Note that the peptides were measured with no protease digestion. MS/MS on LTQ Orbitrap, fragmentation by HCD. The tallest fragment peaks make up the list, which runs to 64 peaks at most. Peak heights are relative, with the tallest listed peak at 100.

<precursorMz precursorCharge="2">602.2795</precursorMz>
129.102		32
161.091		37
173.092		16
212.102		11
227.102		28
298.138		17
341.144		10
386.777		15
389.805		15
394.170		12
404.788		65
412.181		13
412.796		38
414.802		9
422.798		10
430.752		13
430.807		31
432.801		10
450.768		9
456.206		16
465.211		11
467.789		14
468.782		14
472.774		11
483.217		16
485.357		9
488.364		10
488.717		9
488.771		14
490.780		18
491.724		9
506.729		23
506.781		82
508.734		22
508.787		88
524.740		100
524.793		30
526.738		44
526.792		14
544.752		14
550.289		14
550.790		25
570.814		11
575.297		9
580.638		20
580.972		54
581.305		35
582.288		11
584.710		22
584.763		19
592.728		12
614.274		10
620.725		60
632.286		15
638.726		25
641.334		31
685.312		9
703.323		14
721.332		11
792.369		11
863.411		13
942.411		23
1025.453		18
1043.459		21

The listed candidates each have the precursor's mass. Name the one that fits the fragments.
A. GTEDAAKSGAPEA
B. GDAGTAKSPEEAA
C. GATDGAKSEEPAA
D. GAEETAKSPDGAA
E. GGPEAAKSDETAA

E, peptide GGPEAAKSDETAA. Matched b and y ion counts: 0 for A, 2 for B, 2 for C, 2 for D and 10 for E.

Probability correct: 99%
Fragment assignments:
- y2, 161.091
- b3, 212.102
- b4, 341.144
- b5-H2O, 394.170
- b5, 412.181
- b6-H2O, 465.211
- b6, 483.217
- y7-H2O, 703.323
- y7, 721.332
- y8, 792.369
- y9, 863.411
- b10, 942.411
- b11-H2O, 1025.453
- b11, 1043.459